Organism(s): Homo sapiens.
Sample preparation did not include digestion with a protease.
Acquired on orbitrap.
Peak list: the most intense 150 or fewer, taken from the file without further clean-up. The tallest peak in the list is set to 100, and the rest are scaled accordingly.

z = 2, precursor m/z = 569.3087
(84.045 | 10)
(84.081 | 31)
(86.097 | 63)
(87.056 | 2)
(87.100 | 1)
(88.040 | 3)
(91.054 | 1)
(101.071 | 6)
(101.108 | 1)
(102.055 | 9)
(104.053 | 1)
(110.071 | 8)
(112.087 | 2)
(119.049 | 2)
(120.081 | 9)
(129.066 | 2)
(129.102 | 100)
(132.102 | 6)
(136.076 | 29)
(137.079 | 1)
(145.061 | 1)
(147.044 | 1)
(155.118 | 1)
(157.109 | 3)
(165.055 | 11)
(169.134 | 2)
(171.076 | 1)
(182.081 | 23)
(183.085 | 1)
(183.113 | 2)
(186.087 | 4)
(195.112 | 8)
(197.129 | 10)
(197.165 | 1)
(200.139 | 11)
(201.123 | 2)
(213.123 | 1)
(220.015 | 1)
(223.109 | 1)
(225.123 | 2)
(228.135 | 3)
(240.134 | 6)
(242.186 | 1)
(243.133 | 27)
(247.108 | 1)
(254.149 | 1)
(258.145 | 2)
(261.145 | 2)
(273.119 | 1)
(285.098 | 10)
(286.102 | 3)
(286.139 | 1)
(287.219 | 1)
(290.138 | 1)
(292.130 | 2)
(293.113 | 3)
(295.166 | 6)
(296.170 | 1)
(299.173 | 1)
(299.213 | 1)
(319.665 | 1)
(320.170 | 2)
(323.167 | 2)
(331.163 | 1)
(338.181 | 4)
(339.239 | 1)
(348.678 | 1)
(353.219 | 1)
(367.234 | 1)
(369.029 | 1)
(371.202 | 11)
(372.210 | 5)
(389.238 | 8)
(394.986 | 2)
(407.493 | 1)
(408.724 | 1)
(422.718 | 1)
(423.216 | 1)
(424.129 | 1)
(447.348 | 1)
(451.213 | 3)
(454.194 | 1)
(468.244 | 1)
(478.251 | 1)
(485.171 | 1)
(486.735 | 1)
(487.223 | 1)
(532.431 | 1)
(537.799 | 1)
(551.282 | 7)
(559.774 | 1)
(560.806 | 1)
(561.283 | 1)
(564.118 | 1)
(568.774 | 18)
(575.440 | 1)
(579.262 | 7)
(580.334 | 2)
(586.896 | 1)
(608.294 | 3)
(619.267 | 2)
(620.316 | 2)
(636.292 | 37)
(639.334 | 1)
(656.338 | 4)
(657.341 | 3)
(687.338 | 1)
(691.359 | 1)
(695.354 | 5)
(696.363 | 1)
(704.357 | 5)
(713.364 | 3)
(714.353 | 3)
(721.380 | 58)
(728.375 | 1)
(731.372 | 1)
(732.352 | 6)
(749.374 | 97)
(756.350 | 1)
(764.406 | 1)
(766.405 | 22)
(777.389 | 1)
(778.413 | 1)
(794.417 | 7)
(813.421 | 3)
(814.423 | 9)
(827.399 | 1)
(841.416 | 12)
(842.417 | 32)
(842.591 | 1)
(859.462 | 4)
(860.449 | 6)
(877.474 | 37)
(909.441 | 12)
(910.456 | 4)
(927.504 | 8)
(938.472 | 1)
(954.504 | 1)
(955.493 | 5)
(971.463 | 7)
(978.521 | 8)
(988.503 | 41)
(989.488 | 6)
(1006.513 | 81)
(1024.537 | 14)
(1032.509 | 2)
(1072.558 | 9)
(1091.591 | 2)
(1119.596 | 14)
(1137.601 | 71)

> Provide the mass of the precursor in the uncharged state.
(m/z − 1.00728) × 2 = 1136.603 Da.

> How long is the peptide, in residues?
A total of 9 residues.

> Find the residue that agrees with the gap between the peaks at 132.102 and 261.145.
A residue mass of 129.043, that of glutamate (E), matches the observed gap of 129.043.

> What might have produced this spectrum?
RYMQGLKEL
Conf.: 0.99

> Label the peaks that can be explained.
imm. E-H2O at 84.045 | imm. K-NH3 at 84.081 | imm. L/I at 86.097 | imm. L/I isotope at 87.100 | imm. Q at 101.071 | imm. K at 101.108 | imm. E at 102.055 | imm. M at 104.053 | imm. R-NH3 at 112.087 | y1 at 132.102 | imm. Y at 136.076 | imm. Y isotope at 137.079 | internal QG at 186.087 | internal KE-H2O at 240.134 | internal LK at 242.186 | y2-H2O at 243.133 | internal KE at 258.145 | y2 at 261.145 | b4++ at 290.138 | internal QGL at 299.173 | b2 at 320.170 | y3 at 389.238 | a3 at 423.216 | b3 at 451.213 | b4 at 579.262 | a5 at 608.294 | b5-NH3 at 619.267 | b5 at 636.292 | a6 at 721.380 | b6-H2O at 731.372 | b6-NH3 at 732.352 | b6 at 749.374 | b7-H2O at 859.462 | b7-NH3 at 860.449 | b7 at 877.474 | a8 at 978.521 | b8-H2O at 988.503 | b8-NH3 at 989.488 | b8 at 1006.513 | precursor at 1137.601

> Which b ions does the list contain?
b2, b3, b4, b5, b6, b7 and b8.

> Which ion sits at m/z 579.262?
The annotation at m/z 579.262 is b4, which stands for the first 4 residues (RYMQ), charge 1+.